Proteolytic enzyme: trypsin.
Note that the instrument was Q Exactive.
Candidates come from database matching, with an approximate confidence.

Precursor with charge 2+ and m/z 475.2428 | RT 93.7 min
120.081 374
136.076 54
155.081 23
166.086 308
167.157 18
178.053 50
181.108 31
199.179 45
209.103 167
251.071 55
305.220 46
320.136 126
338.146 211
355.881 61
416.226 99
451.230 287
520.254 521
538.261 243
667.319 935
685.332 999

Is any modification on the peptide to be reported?
No, none to report.

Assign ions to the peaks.
y1 at 166.086, b2 at 209.103, b3 at 338.146, b4 at 451.230, b5 at 538.261, b6 at 685.332, b3-H2O at 320.136, b5-H2O at 520.254, b6-H2O at 667.319, a2 at 181.108, imm. F at 120.081

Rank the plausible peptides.
HAELSFVF
Match probability: 0.99

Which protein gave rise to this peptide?
Collagen alpha-2(VI) chain (COL6A2, P12110), residues 939 to 946.

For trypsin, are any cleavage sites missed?
None.